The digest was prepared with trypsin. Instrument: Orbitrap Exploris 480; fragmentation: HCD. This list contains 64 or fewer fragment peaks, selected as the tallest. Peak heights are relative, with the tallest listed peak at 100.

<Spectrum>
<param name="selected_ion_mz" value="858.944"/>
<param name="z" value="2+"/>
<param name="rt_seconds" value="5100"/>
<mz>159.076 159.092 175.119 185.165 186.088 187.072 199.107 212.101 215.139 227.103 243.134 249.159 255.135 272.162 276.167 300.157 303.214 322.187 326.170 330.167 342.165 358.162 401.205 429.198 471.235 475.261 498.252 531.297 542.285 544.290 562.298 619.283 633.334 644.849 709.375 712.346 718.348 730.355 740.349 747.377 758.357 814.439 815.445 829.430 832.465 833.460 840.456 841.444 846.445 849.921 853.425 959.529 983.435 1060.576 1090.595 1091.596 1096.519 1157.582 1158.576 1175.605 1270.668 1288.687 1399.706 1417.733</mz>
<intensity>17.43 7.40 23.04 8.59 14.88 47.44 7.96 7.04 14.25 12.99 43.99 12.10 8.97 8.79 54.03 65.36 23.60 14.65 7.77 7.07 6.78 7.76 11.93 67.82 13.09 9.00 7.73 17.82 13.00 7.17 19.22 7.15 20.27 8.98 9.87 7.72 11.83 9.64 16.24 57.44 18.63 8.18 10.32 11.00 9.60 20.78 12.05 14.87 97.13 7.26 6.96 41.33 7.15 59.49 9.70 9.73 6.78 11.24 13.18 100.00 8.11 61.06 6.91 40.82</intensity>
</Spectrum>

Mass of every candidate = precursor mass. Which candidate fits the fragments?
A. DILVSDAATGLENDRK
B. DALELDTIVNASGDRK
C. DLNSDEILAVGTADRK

DALELDTIVNASGDRK, option B.

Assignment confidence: very strong
Labelled peaks:
  303.214 y2
  475.261 y4
  562.298 y5
  633.334 y6
  747.377 y7
  846.445 y8
  959.529 y9
  1060.576 y10
  1175.605 y11
  1288.687 y12
  644.849 y12++
  1417.733 y13
  709.375 y13++
  187.072 b2
  300.157 b3
  429.198 b4
  542.285 b5
  758.357 b7
  544.290 y5-H2O
  730.355 y7-NH3
  1158.576 y11-NH3
  1270.668 y12-H2O
  740.349 b7-H2O
  853.425 b8-H2O
  159.076 a2
  272.162 a3
  401.205 a4
  186.088 int(NA)
  215.139 int(TI)
  243.134 int(LE)
  330.167 int(LDT)
  358.162 int(ELD)